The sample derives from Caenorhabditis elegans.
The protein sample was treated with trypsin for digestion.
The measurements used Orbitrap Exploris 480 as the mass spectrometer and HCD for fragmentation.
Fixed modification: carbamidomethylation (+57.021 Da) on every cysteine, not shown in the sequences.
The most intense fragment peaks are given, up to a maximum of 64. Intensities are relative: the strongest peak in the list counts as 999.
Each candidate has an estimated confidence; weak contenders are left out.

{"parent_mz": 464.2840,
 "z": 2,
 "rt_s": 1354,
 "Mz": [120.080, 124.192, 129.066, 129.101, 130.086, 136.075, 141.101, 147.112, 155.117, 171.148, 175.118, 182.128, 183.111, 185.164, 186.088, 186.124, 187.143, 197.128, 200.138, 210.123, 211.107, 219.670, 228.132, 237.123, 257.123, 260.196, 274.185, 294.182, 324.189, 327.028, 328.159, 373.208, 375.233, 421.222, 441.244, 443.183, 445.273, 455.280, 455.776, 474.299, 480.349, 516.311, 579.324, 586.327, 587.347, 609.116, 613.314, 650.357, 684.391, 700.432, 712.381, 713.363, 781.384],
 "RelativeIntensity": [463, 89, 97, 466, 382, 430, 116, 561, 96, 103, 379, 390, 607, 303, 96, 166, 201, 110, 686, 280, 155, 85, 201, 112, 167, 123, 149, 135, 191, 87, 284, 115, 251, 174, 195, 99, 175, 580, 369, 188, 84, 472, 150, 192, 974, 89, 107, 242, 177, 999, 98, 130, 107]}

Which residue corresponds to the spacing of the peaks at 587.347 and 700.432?
The gap amounts to 113.085; the matching residue is leucine or isoleucine (L/I) at residue mass 113.084.

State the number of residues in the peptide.
It has 9 residues.

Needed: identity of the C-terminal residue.
It is lysine (K).

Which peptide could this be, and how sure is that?
- QVIAANAIK: 0.99

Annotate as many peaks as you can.
700.43 is y(7); 587.35 is y(6); 200.14 is a(2); 455.28 is precursor-18^2; 147.11 is y(1); 516.31 is y(5); 129.10 is y(1)-18; 130.09 is y(1)-17; 455.78 is precursor-17^2; 328.16 is AANA internal; 210.12 is b(2)-18; 650.36 is b(7)-18; 228.13 is b(2); 324.19 is b(3)-17; 445.27 is y(4); 257.12 is AAN internal; 211.11 is b(2)-17; 579.32 is b(6)-18; 294.18 is y(6)^2; 260.20 is y(2); 186.09 is AN internal

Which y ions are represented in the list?
y1, y2, y4, y5, y6 and y7.

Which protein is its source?
Hpc2-related domain-containing protein (pqn-80, A0A0K3AX73), residues 579 to 587.

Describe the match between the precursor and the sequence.
Expected m/z 464.2847; deviation -1.6 ppm.

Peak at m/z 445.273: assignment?
Ion y(4) is the peak at m/z 445.273: the last 4 residues (NAIK), charge 1+.